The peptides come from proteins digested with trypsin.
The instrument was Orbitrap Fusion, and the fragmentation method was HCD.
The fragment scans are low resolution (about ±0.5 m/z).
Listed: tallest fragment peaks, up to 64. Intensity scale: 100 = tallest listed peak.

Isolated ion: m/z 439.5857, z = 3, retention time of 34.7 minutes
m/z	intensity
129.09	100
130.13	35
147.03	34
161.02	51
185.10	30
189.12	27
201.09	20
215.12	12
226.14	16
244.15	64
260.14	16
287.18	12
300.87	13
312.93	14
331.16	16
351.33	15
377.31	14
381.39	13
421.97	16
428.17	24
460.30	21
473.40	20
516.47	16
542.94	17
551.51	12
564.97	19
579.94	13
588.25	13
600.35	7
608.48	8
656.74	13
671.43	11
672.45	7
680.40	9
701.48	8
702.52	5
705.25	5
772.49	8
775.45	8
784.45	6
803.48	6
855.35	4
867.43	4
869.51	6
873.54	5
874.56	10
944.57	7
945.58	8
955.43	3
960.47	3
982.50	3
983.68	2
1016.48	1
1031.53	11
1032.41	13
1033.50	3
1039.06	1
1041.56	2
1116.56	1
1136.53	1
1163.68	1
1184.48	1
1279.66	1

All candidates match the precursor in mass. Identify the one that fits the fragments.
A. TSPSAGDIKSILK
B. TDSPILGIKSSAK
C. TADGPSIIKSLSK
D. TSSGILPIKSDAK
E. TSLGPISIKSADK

TSPSAGDIKSILK, labeled A. How many b and y ions match? 14 for A, 3 for B, 2 for C, 7 for D and 6 for E.

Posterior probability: 99%
Peak identities:
y1-H2O	129.09
a2	161.02
y1	147.03
b2	189.12
y4	460.30
y11++	564.97
y10++	516.47
y2	260.14
y6++	351.33
y11+++	377.31
y5	588.25
y10	1031.53
y6	701.48
y12++	608.48
y8	873.54